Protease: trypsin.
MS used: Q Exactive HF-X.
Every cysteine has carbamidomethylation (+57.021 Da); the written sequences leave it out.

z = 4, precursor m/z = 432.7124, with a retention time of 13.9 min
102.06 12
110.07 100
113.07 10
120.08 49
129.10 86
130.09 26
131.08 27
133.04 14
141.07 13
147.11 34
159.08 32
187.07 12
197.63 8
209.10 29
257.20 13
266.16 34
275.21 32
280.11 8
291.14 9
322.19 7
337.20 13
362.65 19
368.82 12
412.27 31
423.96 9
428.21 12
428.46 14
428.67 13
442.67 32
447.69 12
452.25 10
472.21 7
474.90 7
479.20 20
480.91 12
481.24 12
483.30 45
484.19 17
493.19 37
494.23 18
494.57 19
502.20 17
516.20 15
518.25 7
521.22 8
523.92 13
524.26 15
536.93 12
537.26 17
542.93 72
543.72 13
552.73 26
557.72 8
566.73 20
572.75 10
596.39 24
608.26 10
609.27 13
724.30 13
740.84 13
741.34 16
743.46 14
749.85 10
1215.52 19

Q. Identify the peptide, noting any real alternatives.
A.
1. TGEERHDCFLAHKK	secure, 99%

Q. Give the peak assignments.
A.
110.07 → imm H
129.10 → y1-H2O
542.93 → y13³⁺
120.08 → imm F
483.30 → y4
493.19 → b8²⁺
266.16 → HK internal
147.11 → y1
275.21 → y2
159.08 → b2
412.27 → y3
209.10 → AH internal
131.08 → a2
130.09 → y1-NH3
596.39 → y5
566.73 → b9²⁺
484.19 → b8-H2O²⁺
524.26 → y12³⁺ 13C
428.46 → p-NH3⁴⁺
133.04 → imm C(cam)
743.46 → y6
141.07 → b2-H2O
523.92 → y12³⁺
257.20 → y2-H2O
337.20 → AHK internal
428.21 → p-H2O⁴⁺
481.24 → y11³⁺ 13C
187.07 → GE internal
480.91 → y11³⁺
102.06 → imm E
452.25 → y7²⁺
557.72 → b9-H2O²⁺
322.19 → LAH internal
472.21 → GEER internal

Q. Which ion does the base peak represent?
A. The signal at m/z 110.07 is annotated imm H: the immonium ion of histidine.

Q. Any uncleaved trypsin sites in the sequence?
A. It contains 2, located after R5 and K13.

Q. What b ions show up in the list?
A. b2, b8 and b9.